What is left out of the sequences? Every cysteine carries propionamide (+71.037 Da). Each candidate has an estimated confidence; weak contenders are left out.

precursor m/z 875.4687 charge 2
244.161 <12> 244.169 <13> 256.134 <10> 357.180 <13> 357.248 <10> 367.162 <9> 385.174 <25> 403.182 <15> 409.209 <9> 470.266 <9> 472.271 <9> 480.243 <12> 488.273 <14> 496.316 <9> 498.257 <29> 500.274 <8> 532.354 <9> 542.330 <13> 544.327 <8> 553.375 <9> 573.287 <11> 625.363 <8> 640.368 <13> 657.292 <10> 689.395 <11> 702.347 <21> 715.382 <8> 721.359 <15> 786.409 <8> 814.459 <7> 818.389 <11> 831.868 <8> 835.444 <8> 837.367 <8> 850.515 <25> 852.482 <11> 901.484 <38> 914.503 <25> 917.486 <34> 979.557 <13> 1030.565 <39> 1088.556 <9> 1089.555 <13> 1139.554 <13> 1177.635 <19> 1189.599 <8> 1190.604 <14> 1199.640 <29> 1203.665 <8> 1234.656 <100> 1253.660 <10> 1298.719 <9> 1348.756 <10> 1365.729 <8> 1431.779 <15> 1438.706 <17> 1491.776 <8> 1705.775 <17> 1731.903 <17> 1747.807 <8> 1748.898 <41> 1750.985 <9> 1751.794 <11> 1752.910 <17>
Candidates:
* ETATIGFINNFGQIPK (confidence 0.99)
Modifications: none
Molecular formula: C80H124N20O24
Share of listed intensity explained: 35%
Taxon: Homo sapiens
Observed mass: 1748.923 Da
Stretches of unproven order: E1-T4, G12-Q13, P15-K16
Peak labels: y2 = 244.169 | y3 = 357.248 | b4-H2O = 385.174 | b4 = 403.182 | b5-H2O = 498.257 | y5 = 542.330 | b6 = 573.287 | y6 = 689.395 | b7-H2O = 702.347 | y7-NH3 = 786.409 | y8 = 917.486 | y9 = 1030.565 | y10 = 1177.635 | y11 = 1234.656

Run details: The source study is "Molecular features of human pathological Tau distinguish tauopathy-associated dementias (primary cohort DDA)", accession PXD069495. The sample comes from Homo sapiens. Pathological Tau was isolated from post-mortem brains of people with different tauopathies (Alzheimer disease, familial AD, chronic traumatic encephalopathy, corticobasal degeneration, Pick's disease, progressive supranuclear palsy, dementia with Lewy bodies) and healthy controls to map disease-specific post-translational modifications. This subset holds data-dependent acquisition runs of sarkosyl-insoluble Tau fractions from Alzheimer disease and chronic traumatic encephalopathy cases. Sample conditions: material: cerebral cortex; clinical group: chronic traumatic encephalopathy; extract: sarkosyl-insoluble fraction. The proteins underwent trypsin digestion. Spectrometer: timsTOF Pro.